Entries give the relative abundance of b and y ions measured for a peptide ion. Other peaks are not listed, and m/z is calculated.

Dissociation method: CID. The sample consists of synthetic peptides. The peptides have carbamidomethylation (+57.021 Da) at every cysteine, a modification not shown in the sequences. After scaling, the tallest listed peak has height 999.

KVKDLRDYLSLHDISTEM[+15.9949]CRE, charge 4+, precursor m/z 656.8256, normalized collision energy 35
{471.293, 999} = b4
{832.733, 961} = y20^3
{928.350, 859} = y7
{595.328, 434} = b15^3
{792.431, 409} = b13^2
{841.318, 320} = y6
{611.228, 302} = y4
{734.917, 297} = b12^2
{666.388, 265} = b11^2
{721.037, 217} = b18^3
{740.270, 216} = y5
{740.478, 216} = b6
{672.025, 207} = b17^3
{1041.434, 200} = y8
{490.281, 182} = b12^3
{757.012, 164} = y18^3
{892.489, 161} = b15^2
{464.192, 141} = y3
{464.679, 141} = y7^2
{1156.461, 139} = y9
{584.377, 134} = b5
{848.973, 133} = b14^2
{885.395, 117} = y14^2
{855.505, 97} = b7
{609.846, 92} = b10^2
{590.599, 90} = y14^3
{647.264, 82} = y10^2
{747.322, 71} = y12^2
{774.380, 66} = b19^3
{356.266, 55} = b3
{421.163, 51} = y6^2
{521.221, 50} = y8^2
{428.256, 49} = b7^2
{703.806, 45} = y11^2
{1007.534, 40} = b17^2
{228.171, 37} = b2
{942.909, 36} = y15^2
{943.013, 36} = b16^2
{304.162, 33} = y2
{370.639, 32} = y5^2
{370.742, 32} = b6^2
{1077.501, 29} = y17^2
{536.245, 28} = y13^3
{680.975, 28} = y16^3
{498.550, 27} = y12^3
{340.194, 19} = b8^3
{469.539, 17} = y11^3
{1131.652, 10} = b9
{306.117, 9} = y4^2
{377.889, 7} = b9^3
{1293.520, 7} = y10
{285.840, 7} = b7^3
{1018.568, 6} = b8
{1331.768, 4} = b11
{195.464, 3} = b5^3
{236.150, 3} = b4^2
{232.600, 2} = y3^2
{1218.684, 2} = b10
{1199.062, 1} = y19^2
{1248.597, 1} = y20^2
{1406.604, 1} = y11

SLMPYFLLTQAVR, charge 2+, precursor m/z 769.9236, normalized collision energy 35
{604.345, 999} = y10^2
{1207.683, 561} = y10
{669.866, 558} = y11^2
{574.331, 240} = y5
{687.415, 185} = y6
{947.567, 151} = y8
{800.499, 142} = y7
{473.283, 116} = y4
{739.348, 86} = b6
{965.516, 81} = b8
{1364.728, 81} = b12
{852.432, 76} = b7
{345.224, 72} = y3
{1265.660, 71} = b11
{274.187, 60} = y2
{1066.564, 53} = b9
{1194.623, 44} = b10
{332.164, 44} = b3
{1338.724, 35} = y11
{1110.631, 29} = y9
{474.287, 28} = y8^2
{592.280, 27} = b5
{726.408, 11} = y12^2
{429.217, 6} = b4
{555.819, 2} = y9^2

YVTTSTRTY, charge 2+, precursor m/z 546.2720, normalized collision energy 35
{829.405, 999} = y7
{263.139, 332} = b2
{728.357, 162} = y6
{627.310, 152} = y5
{809.415, 137} = b7
{910.463, 123} = b8
{540.278, 100} = y4
{283.129, 97} = y2
{364.187, 90} = b3
{455.735, 68} = b8^2
{415.206, 58} = y7^2
{182.081, 43} = y1
{439.230, 39} = y3
{465.234, 35} = b4
{653.314, 13} = b6
{928.473, 11} = y8
{405.211, 10} = b7^2
{552.266, 2} = b5

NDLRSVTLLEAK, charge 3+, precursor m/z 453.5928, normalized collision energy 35
{565.351, 999} = y10^2
{674.408, 713} = y6
{460.277, 350} = y4
{573.361, 333} = y5
{337.708, 284} = y6^2
{622.864, 250} = y11^2
{343.161, 228} = b3
{343.185, 228} = b6^2
{230.077, 187} = b2
{393.709, 161} = b7^2
{571.314, 154} = b10^2
{218.150, 147} = y2
{508.809, 146} = y9^2
{685.363, 131} = b6
{347.193, 111} = y3
{287.184, 89} = y5^2
{506.793, 77} = b9^2
{586.294, 63} = b5
{786.410, 60} = b7
{499.262, 36} = b4
{430.758, 31} = y8^2
{899.495, 22} = b8
{606.833, 21} = b11^2
{147.113, 14} = y1
{387.242, 13} = y7^2
{250.135, 9} = b4^2
{293.651, 7} = b5^2
{773.477, 5} = y7
{860.509, 3} = y8
{174.100, 2} = y3^2
{1012.579, 1} = b9

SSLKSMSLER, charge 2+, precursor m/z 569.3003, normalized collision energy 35
{722.350, 999} = y6
{635.318, 212} = y5
{850.445, 204} = y7
{425.726, 178} = y7^2
{482.244, 171} = b9^2
{482.268, 171} = y8^2
{504.278, 120} = y4
{417.246, 69} = y3
{963.482, 62} = b9
{963.529, 62} = y8
{525.784, 61} = y9^2
{503.282, 55} = b5
{416.250, 48} = b4
{175.071, 36} = b2
{175.119, 36} = y1
{288.155, 28} = b3
{634.323, 26} = b6
{304.162, 18} = y2
{834.439, 17} = b8
{721.355, 14} = b7
{252.145, 7} = b5^2
{318.163, 4} = y5^2
{317.665, 2} = b6^2
{361.181, 2} = b7^2
{1050.561, 1} = y9

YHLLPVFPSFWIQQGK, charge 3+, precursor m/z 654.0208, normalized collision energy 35
{870.487, 999} = b7
{545.788, 948} = y9^2
{750.906, 542} = b12^2
{814.935, 442} = b13^2
{694.364, 421} = b11^2
{878.964, 404} = b14^2
{759.415, 380} = y6
{573.336, 269} = y5
{619.322, 262} = y10^2
{460.251, 255} = y4
{435.747, 243} = b7^2
{601.324, 240} = b10^2
{723.419, 234} = b6
{907.475, 193} = b15^2
{527.298, 170} = b4
{527.790, 170} = b9^2
{1090.568, 153} = y9
{332.193, 114} = y3
{484.274, 102} = b8^2
{906.483, 96} = y7
{453.745, 83} = y7^2
{717.382, 76} = y12^2
{380.211, 58} = y6^2
{993.515, 51} = y8
{1054.572, 32} = b9
{204.134, 27} = y2
{301.130, 26} = b2
{1201.641, 24} = b10
{773.924, 20} = y13^2
{624.350, 16} = b5
{414.214, 13} = b3
{312.679, 9} = b5^2
{287.171, 5} = y5^2
{1387.720, 4} = b11
{1500.804, 3} = b12
{1237.636, 2} = y10
{967.540, 1} = b8
{497.261, 1} = y8^2

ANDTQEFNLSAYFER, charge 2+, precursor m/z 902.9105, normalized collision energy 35
{772.362, 999} = y6
{999.489, 677} = y8
{1146.558, 623} = y9
{885.446, 567} = y7
{614.293, 561} = y4
{1275.600, 453} = y10
{685.330, 396} = y5
{451.230, 343} = y3
{1033.458, 279} = b9
{1403.659, 168} = y11
{1354.591, 152} = b12
{1191.528, 114} = b11
{806.332, 112} = b7
{659.263, 108} = b6
{1120.491, 102} = b10
{752.857, 92} = y12^2
{304.162, 62} = y2
{530.221, 50} = b5
{1501.659, 48} = b13
{920.374, 47} = b8
{1504.707, 46} = y12
{402.162, 46} = b4
{1630.702, 45} = b14
{867.392, 30} = y14^2
{810.370, 29} = y13^2
{1619.734, 22} = y13
{301.114, 19} = b3
{702.333, 18} = y11^2
{638.304, 3} = y10^2
{443.227, 2} = y7^2
{500.248, 2} = y8^2

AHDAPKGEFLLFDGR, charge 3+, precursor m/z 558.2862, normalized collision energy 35
{732.878, 999} = y13^2
{494.236, 791} = y4
{607.320, 719} = y5
{721.359, 669} = b13^2
{533.769, 625} = b10^2
{590.311, 538} = b11^2
{232.140, 436} = y2
{675.364, 379} = y12^2
{209.103, 273} = b2
{395.167, 206} = b4
{720.404, 200} = y6
{477.227, 174} = b9^2
{639.846, 150} = y11^2
{1066.532, 131} = b10
{347.167, 127} = y3
{324.130, 108} = b3
{867.472, 103} = y7
{591.319, 96} = y10^2
{953.448, 84} = b9
{663.846, 80} = b12^2
{620.315, 72} = b6
{806.379, 61} = b8
{403.693, 58} = b8^2
{1053.536, 45} = y9
{492.220, 41} = b5
{304.164, 40} = y5^2
{677.337, 34} = b7
{360.706, 22} = y6^2
{434.240, 18} = y7^2
{1179.616, 15} = b11
{247.622, 15} = y4^2
{996.515, 11} = y8
{198.087, 10} = b4^2
{801.407, 9} = y14^2
{749.870, 8} = b14^2
{527.272, 7} = y9^2
{310.661, 6} = b6^2
{175.119, 6} = y1
{1181.631, 5} = y10
{339.172, 4} = b7^2
{1326.684, 1} = b12

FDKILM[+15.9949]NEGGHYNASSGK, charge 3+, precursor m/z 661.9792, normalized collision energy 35
{740.828, 999} = y14^2
{629.798, 611} = b11^2
{797.370, 574} = y15^2
{504.247, 397} = b8^2
{504.282, 397} = b4
{489.225, 390} = y10^2
{684.286, 369} = y13^2
{726.342, 366} = y7
{610.768, 324} = y12^2
{861.417, 299} = y16^2
{617.366, 293} = b5
{878.444, 251} = b7
{553.747, 228} = y11^2
{563.278, 205} = y6
{919.412, 187} = b17^2
{977.444, 186} = y10
{918.931, 151} = y17^2
{432.204, 146} = y8^2
{391.198, 130} = b3
{768.351, 123} = b13^2
{847.386, 119} = b15^2
{1007.487, 109} = b8
{764.401, 107} = b6
{890.902, 101} = b16^2
{449.235, 89} = y5
{460.715, 87} = y9^2
{863.401, 81} = y8
{920.422, 66} = y9
{561.268, 65} = b10^2
{711.330, 59} = b12^2
{378.198, 58} = y4
{291.166, 56} = y3
{1064.508, 50} = b9
{1121.530, 39} = b10
{263.103, 39} = b2
{1220.529, 39} = y12
{532.758, 27} = b9^2
{204.134, 23} = y2
{1106.486, 22} = y11
{282.143, 22} = y6^2
{309.186, 15} = b5^2
{225.121, 10} = y5^2
{1258.589, 9} = b11
{196.102, 3} = b3^2
{1421.652, 1} = b12
{1367.564, 1} = y13

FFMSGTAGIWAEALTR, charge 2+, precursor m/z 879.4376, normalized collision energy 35
{846.447, 999} = y7
{1016.552, 860} = y9
{1087.589, 376} = y10
{660.367, 325} = y6
{732.369, 292} = y14^2
{1332.691, 232} = y13
{589.330, 209} = y5
{1245.659, 206} = y12
{912.428, 204} = b9
{959.531, 189} = y8
{1188.637, 152} = y11
{460.288, 151} = y4
{742.323, 142} = b7
{1098.508, 103} = b10
{1169.545, 73} = b11
{1298.587, 64} = b12
{295.144, 63} = b2
{671.286, 62} = b6
{1463.731, 55} = y14
{1482.709, 48} = b14
{389.251, 44} = y3
{1369.625, 43} = b13
{513.217, 37} = b4
{426.185, 35} = b3
{666.849, 34} = y13^2
{276.167, 33} = y2
{570.238, 30} = b5
{1583.756, 24} = b15
{805.903, 20} = y15^2
{623.333, 11} = y12^2
{1610.800, 2} = y15
{544.298, 1} = y10^2
{480.269, 1} = y8^2

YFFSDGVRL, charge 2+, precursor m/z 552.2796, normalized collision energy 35
{793.420, 999} = y7
{311.139, 428} = b2
{646.352, 301} = y6
{486.732, 200} = b8^2
{444.293, 136} = y4
{458.207, 117} = b3
{288.203, 102} = y2
{559.320, 79} = y5
{660.266, 63} = b5
{816.356, 60} = b7
{397.214, 33} = y7^2
{940.489, 29} = y8
{972.457, 19} = b8
{545.239, 19} = b4
{387.271, 17} = y3
{470.748, 12} = y8^2
{717.288, 8} = b6